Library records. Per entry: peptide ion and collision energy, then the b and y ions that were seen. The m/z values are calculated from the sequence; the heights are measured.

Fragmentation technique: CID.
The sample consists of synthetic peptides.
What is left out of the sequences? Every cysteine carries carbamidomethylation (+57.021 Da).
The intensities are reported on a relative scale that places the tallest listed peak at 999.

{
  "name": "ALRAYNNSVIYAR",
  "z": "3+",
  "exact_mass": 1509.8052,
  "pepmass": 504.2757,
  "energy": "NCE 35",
  "mz": [175.119,246.156,261.655,288.169,311.190,345.190,354.706,402.212,409.219,412.267,445.728,468.749,495.262,522.303,551.804,575.330,621.372,633.336,663.849,668.854,689.373,708.404,803.416,890.448,989.516],
  "intensity": [10,30,70,10,40,20,30,50,280,20,180,20,460,999,160,20,230,20,20,10,30,50,30,40,50],
  "ann": ["y1","y2","y4^2+","b5^2+","y5^2+","b6^2+","y6^2+","b7^2+","y3","b4","b8^2+","y8^2+","b9^2+","y4","b10^2+","b5","y5","b11^2+","y11^2+","b12^2+","b6","y6","b7","b8","b9"]
}

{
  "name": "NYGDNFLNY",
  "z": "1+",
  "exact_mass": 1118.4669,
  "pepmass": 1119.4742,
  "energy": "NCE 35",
  "mz": [409.208,450.162,556.277,564.205,670.320,711.273,785.346,824.357,842.368,938.400,1005.431],
  "intensity": [43,87,65,195,130,586,43,803,369,999,413],
  "ann": ["y3","b4","y4","b5","y5","b6","y6","b7","y7","b8","y8"]
}

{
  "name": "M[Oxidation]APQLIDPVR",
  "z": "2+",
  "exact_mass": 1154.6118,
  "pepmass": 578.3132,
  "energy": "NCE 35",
  "mz": [219.080,371.240,444.191,469.277,486.267,504.795,557.275,599.351,670.359,712.435,785.386,840.494,937.547,981.507],
  "intensity": [80,220,30,999,310,10,100,140,250,100,120,20,480,20],
  "ann": ["b2","y3","b4","y8^2+","y4","y9^2+","b5","y5","b6","y6","b7","y7","y8","b9"]
}

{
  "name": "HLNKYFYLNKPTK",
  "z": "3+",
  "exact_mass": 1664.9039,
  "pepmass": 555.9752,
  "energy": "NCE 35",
  "mz": [183.100,247.148,248.160,251.150,294.179,328.679,345.213,350.721,365.193,402.214,432.253,473.308,483.745,493.288,505.787,540.287,587.351,597.309,651.366,656.352,661.356,700.435,708.388,709.883,760.406,764.930,803.420,863.499,966.483,1010.567,1079.567,1173.630],
  "intensity": [53,26,26,421,79,131,263,53,53,263,184,237,394,263,289,552,736,131,131,105,394,710,999,237,526,815,131,552,105,131,53,53],
  "ann": ["b3^2+","b4^2+","y2","b2","y5^2+","b5^2+","y3","y6^2+","b3","b6^2+","y7^2+","y4","b7^2+","b4","y8^2+","b8^2+","y5","b9^2+","y10^2+","b5","b10^2+","y6","y11^2+","b11^2+","b12^2+","y12^2+","b6","y7","b7","y8","b8","y9"]
}

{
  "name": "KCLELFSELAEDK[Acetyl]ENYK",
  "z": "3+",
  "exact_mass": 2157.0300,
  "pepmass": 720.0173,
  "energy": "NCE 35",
  "mz": [277.134,310.176,362.187,396.210,402.217,419.701,424.219,439.726,484.222,504.247,519.741,531.260,553.262,560.789,576.283,596.308,640.804,644.344,660.829,684.320,723.367,757.854,791.412,803.395,814.396,838.394,867.916,878.444,878.917,924.938,935.459,967.437,1006.469,1007.487,1015.475,1038.474,1120.571,1151.558,1191.608,1320.650,1435.677],
  "intensity": [10,190,30,30,40,70,340,30,100,130,260,130,430,320,120,240,40,190,250,130,10,30,240,250,30,599,579,80,50,250,10,869,999,719,60,500,230,60,120,40,10],
  "ann": ["y4^2+","y2","y5^2+","b6^2+","b3","y6^2+","y3","b7^2+","y7^2+","b8^2+","y8^2+","b4","y4","b9^2+","y9^2+","b10^2+","y10^2+","b5","b11^2+","y11^2+","y5","y12^2+","b6","b13^2+","y13^2+","y6","b14^2+","b7","y14^2+","b15^2+","y15^2+","y7","b16^2+","b8","y16^2+","y8","b9","y9","b10","b11","b12"]
}

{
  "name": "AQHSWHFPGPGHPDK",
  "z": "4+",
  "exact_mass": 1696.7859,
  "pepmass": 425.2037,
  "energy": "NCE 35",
  "mz": [147.113,166.089,169.085,180.100,185.096,200.103,248.629,262.140,268.805,317.828,325.666,337.162,350.163,354.177,359.193,363.514,374.170,382.514,401.521,402.704,447.207,447.704,454.551,476.238,479.558,496.251,500.237,517.901,524.741,544.767,553.273,573.267,601.778,650.326,670.308,681.323,707.347,747.332,804.400,894.401],
  "intensity": [30,20,10,20,10,60,20,10,40,60,50,30,20,40,200,40,240,10,50,999,60,529,120,140,40,20,539,120,250,60,30,30,120,50,20,10,40,50,50,20],
  "ann": ["y1","y4^3+","b3^2+","y3^2+","y5^3+","b2","y4^2+","y2","y8^3+","y9^3+","y6^2+","b3","b9^3+","y7^2+","y3","y10^3+","b6^2+","b10^3+","b11^3+","y8^2+","b12^3+","b7^2+","y12^3+","y9^2+","b13^3+","y4","y13^3+","b14^3+","b9^2+","y10^2+","y5","b10^2+","b11^2+","y6","b12^2+","y12^2+","y7","b6","y8","b7"]
}

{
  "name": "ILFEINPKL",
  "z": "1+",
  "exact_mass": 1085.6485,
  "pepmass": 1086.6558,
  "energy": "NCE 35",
  "mz": [357.250,374.244,471.293,503.286,584.377,616.370,713.419,730.413,827.466,860.488,955.561,973.572],
  "intensity": [330,80,669,809,669,320,679,999,160,360,370,390],
  "ann": ["y3","b3","y4","b4","y5","b5","y6","b6","b7","y7","b8","y8"]
}

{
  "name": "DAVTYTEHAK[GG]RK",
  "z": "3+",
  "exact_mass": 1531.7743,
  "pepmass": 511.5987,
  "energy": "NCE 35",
  "mz": [187.071,286.140,377.228,387.187,441.749,492.273,573.804,615.791,624.328,673.862],
  "intensity": [120,110,20,50,20,140,490,40,839,999],
  "ann": ["b2","b3","y5^2+","b4","y6^2+","y7^2+","y8^2+","b10^2+","y9^2+","y10^2+"]
}

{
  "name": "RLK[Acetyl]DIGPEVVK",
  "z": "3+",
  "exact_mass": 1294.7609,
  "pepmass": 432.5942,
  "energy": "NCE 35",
  "mz": [147.113,220.653,246.181,270.192,278.166,286.176,314.687,334.708,345.250,363.219,371.229,440.298,474.292,476.267,525.801,555.325,571.345,575.335,628.366,668.409,725.430,741.451,856.477],
  "intensity": [50,40,30,20,90,260,430,400,40,909,130,60,20,10,100,500,629,230,999,190,70,30,10],
  "ann": ["y1","b3^2+","y2","b2","b4^2+","y5^2+","y6^2+","b5^2+","y3","b6^2+","y7^2+","b3","y4","b8^2+","b9^2+","b4","y5","b10^2+","y6","b5","b6","y7","y8"]
}

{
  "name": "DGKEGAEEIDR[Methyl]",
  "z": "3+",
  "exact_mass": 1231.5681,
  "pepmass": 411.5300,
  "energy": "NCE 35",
  "mz": [173.056,189.135,209.126,215.600,244.111,273.648,279.630,301.151,304.162,338.169,344.151,373.688,402.198,417.246,430.193,465.214,466.720,487.215,522.728,530.767,546.288,558.252,559.278,675.331,687.294,746.368,816.337],
  "intensity": [60,350,110,40,30,120,130,50,739,240,689,529,949,599,150,240,120,999,120,290,619,300,360,60,240,50,170],
  "ann": ["b2","y1","y3^2+","b4^2+","b5^2+","y4^2+","b6^2+","b3","y2","y5^2+","b7^2+","y6^2+","y7^2+","y3","b4","b9^2+","y8^2+","b5","b10^2+","y9^2+","y4","b6","y10^2+","y5","b7","y6","b8"]
}

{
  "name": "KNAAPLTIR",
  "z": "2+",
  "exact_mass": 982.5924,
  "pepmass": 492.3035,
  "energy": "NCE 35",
  "mz": [175.119,243.145,300.197,314.182,385.219,389.251,502.335,599.388,670.425,741.462,809.488,855.505],
  "intensity": [20,40,10,30,100,20,10,559,170,360,30,999],
  "ann": ["y1","b2","y5^2+","b3","b4","y3","y4","y5","y6","y7","b8","y8"]
}

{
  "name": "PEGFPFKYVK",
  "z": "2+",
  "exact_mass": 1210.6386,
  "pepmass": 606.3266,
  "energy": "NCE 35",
  "mz": [227.103,246.181,284.124,391.234,409.245,431.193,483.740,493.279,528.245,533.274,537.340,557.800,675.314,684.408,781.461,803.409,928.529,966.472,985.551,1065.540,1114.593],
  "intensity": [220,40,180,90,100,260,60,210,30,90,30,220,30,40,999,90,60,60,609,290,60],
  "ann": ["b2","y2","b3","y6^2+","y3","b4","b8^2+","y8^2+","b5","b9^2+","y4","y9^2+","b6","y5","y6","b7","y7","b8","y8","b9","y9"]
}

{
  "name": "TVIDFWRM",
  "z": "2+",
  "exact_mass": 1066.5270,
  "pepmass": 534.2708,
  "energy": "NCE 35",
  "mz": [201.123,306.159,314.207,429.234,434.213,459.745,483.747,492.239,576.303,639.307,754.334,762.382,867.418,918.483],
  "intensity": [310,70,70,90,170,569,10,180,40,120,290,30,999,460],
  "ann": ["b2","y2","b3","b4","y6^2+","b7^2+","y7^2+","y3","b5","y4","y5","b6","y6","b7"]
}